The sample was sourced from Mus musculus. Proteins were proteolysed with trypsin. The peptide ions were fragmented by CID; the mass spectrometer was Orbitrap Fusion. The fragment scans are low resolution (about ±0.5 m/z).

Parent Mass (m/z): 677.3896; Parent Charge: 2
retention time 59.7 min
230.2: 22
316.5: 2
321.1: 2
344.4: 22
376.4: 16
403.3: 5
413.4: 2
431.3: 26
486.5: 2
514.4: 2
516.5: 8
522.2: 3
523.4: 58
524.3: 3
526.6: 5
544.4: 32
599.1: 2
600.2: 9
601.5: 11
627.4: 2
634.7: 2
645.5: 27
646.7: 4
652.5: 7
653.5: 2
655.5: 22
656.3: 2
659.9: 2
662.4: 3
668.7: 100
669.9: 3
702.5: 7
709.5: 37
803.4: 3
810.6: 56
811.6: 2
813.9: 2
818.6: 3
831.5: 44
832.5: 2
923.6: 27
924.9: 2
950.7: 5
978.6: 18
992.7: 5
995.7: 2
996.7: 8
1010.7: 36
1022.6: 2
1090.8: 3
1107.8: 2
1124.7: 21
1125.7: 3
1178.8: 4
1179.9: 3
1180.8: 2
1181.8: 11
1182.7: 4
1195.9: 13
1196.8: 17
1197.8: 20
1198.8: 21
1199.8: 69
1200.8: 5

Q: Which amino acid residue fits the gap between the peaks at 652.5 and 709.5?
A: A residue mass of 57.0, that of glycine (G), matches the observed gap of 57.0.

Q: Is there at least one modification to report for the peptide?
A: Yes, the peptide has a TMT 6/10/11-plex tag on the N-terminus and a TMT 6/10/11-plex tag on K8.

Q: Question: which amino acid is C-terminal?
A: The residue is lysine (K).

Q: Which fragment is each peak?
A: 344.4 [b1], 376.4 [y1], 403.3 [a2], 413.4 [b2-18], 431.3 [b2], 516.5 [a3], 523.4 [y2], 524.3 [y2 M+1], 544.4 [b3], 627.4 [b4-18], 645.5 [b4], 646.7 [b4 M+1], 652.5 [y3], 653.5 [y3 M+1], 668.7 [precursor-18^2], 702.5 [b5], 709.5 [y4], 810.6 [y5], 811.6 [y5 M+1], 831.5 [b6], 832.5 [b6 M+1], 923.6 [y6], 978.6 [b7], 992.7 [y7-18], 1010.7 [y7]

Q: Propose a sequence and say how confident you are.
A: [+229.1629]-NSLTGEFK[+229.1629]
Probability correct: 99%

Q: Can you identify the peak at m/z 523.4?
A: What appears at m/z 523.4 is y2, namely the last 2 residues (FK), charge 1+.

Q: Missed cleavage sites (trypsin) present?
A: The peptide contains none.

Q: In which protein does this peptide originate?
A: Creatine kinase M-type (Ckm, P07310), residues 163 to 170.

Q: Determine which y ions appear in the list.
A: y1, y2, y3, y4, y5, y6 and y7.